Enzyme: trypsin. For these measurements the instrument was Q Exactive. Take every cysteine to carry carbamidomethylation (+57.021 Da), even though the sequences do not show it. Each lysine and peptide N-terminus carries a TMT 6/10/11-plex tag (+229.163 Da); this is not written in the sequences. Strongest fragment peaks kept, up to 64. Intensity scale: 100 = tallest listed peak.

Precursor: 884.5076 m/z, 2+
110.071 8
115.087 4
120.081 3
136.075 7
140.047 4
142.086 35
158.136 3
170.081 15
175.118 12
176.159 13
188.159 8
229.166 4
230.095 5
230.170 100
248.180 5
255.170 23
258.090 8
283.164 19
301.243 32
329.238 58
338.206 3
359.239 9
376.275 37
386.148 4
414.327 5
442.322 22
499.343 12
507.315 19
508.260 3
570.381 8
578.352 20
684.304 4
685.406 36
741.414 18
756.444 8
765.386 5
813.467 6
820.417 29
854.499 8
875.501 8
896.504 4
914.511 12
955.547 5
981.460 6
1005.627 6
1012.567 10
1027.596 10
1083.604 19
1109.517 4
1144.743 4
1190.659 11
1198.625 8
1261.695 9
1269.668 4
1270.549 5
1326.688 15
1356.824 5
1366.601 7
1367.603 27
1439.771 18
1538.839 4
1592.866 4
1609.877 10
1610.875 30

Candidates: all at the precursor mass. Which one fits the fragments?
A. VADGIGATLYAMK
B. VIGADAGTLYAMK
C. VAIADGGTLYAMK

The answer is VIGADAGTLYAMK, option B.

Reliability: 0.99
Identified fragments:
mz,ion
230.170,tag ion
329.238,b1
376.275,y1
685.406,b5
301.243,a1
442.322,b2
578.352,y3
1083.604,y8
507.315,y2
741.414,y4
1439.771,y12
1326.688,y11
914.511,b8
499.343,b3
1190.659,b10
1012.567,y7
1027.596,b9
1261.695,b11
854.499,y5
756.444,b6
875.501,prec-H2O++
570.381,b4
1198.625,y9
136.075,immonium Y
813.467,b7
414.327,a2
955.547,y6
896.504,b8-H2O
1269.668,y10